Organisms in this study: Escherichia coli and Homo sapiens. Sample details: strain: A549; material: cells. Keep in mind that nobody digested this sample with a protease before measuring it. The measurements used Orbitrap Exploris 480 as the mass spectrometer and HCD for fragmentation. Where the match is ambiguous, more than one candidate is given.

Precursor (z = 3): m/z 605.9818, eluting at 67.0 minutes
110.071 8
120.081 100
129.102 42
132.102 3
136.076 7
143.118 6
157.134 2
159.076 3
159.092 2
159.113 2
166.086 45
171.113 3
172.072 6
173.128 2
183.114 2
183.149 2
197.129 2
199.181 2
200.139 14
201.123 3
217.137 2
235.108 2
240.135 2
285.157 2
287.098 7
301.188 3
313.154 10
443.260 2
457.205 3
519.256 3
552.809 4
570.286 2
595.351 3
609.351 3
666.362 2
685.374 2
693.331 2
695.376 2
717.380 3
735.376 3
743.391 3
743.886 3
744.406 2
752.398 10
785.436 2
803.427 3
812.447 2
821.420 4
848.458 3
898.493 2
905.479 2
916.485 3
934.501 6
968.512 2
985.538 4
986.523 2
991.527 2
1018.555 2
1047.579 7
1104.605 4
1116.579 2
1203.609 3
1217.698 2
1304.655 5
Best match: AKTSMSSKIIGINGDFF [99%]
Matched intensity: 64%
Backbone bonds with an ion: 12 of 16
From protein: T-complex protein 1 subunit alpha (TCP1, P17987)
Protein's organism: Homo sapiens
Precursor neutral mass: 1814.924 Da
Marked peaks: 166.086 (y1 +F); 313.154 (y2 +F); 200.139 (b2 +AK); 301.188 (b3 +T); 519.256 (b5 +SM); 693.331 (b7 +SS); 821.420 (b8 +K); 934.501 (b9 +I); 1047.579 (b10 +I); 1104.605 (b11 +G); 552.809 (b11(2+)); 1217.698 (b12 +I); 609.351 (b12(2+)); 666.362 (b13(2+) +N); 752.398 (b15(2+) +GD); 183.114 (b2-17); 916.485 (b9-18); 743.391 (b15-18(2+)); 743.886 (b15-17(2+)); 143.118 (int. IG-28); 171.113 (int. IG); 172.072 (int. NG); 285.157 (int. GIN); 287.098 (int. NGD); 120.081 (immonium F)